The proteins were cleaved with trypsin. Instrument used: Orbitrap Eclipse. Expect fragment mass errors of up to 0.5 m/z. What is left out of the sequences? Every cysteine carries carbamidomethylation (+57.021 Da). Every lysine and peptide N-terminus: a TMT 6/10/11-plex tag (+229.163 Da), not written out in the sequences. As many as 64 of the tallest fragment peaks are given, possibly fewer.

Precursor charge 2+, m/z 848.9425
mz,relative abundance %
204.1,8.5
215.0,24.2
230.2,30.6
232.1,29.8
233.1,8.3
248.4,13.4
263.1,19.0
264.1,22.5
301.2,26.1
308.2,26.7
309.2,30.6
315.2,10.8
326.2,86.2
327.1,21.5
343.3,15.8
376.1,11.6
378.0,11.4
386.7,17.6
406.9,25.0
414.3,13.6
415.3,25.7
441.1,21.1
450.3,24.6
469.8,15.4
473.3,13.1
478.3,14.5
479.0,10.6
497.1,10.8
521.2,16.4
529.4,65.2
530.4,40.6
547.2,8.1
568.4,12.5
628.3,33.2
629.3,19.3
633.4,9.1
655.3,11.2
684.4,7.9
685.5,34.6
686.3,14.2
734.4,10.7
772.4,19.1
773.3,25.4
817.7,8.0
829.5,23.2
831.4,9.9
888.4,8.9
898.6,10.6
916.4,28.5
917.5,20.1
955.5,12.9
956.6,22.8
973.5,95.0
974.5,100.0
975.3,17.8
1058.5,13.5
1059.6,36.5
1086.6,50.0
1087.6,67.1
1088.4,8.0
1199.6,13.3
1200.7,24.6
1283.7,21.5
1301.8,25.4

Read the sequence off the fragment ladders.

The precursor, m/z 848.9425 with charge state 2+, has neutral mass 1695.870 Da.

b series read N-terminus first; origin at a proton (1.007):
b1 301.2: +300.2 = A with the terminal +229.16
b2 414.3: +113.1 = L/I
b3 529.4: +115.1 = D
b4 628.3: +98.9 = V
b5 685.5: +57.2 = G
b6 772.4: +86.9 = S
b7 829.5: +57.1 = G
b8 916.4: +86.9 = S
b9 973.5: +57.1 = G
b10 1086.6: +113.1 = L/I
b11 1199.6: +113.0 = L/I
What is left from the last b ion to MH+ less water: 479.3 = a stretch of undetermined residues

Putting the steps together: ALDVGSGSGLL<gap 479.3>. This is not a full sequence. L = Leu or Ile.

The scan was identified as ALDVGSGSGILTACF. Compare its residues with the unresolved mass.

TAC(+57.02)F weighs 479.184, for the gap of 479.3.
Calculated mass 1695.870 Da; observed 1695.870 Da.

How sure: firm
Ions assigned: 973.5 (b(9)), 326.2 (y(2)), 529.4 (b(3)), 1086.6 (b(10)), 685.5 (b(5)), 628.3 (b(4)), 916.4 (b(8)), 301.2 (b(1)), 829.5 (b(7)), 1283.7 (y(13) or b(12)-NH3), 917.5 (b(8) 13C), 772.4 (b(6)), 686.3 (b(5) 13C), 414.3 (b(2)), 1199.6 (b(11)), 955.5 (b(9)-H2O), 898.6 (b(8)-H2O)